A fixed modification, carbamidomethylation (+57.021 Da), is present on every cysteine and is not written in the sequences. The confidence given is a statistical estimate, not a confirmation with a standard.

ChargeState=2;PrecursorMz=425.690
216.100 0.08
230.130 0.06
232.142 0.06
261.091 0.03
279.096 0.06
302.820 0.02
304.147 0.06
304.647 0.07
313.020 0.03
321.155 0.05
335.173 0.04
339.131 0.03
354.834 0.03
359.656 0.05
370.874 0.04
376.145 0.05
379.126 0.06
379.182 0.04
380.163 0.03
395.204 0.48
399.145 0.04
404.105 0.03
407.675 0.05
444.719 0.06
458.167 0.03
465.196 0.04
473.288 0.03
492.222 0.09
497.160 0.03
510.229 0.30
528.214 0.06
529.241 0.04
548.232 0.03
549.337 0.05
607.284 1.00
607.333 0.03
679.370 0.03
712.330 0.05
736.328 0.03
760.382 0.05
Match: NEPDYGR
Estimated probability: 0.99
Molecular formula: C35H51N11O14
Calculated monoisotopic mass: 849.3617 Da
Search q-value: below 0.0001
From protein: Purine nucleoside phosphorylase (BruAb1_1519, Q57BY7)
Taxon: Brucella abortus
Assignments: 232.142 (y2), 395.204 (y3), 510.229 (y4), 607.284 (y5), 304.147 (y5(2+)), 736.328 (y6), 492.222 (y4-H2O), 216.100 (a2), 279.096 (internal-DY)

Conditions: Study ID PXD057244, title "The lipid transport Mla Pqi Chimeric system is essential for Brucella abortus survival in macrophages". The sample comes from Brucella abortus. The sample: material: cell lysate; extract: Strep-tag affinity pull-down of MpcA (MagStrep XT beads). Digestion was done with trypsin. MS/MS acquired on timsTOF Pro.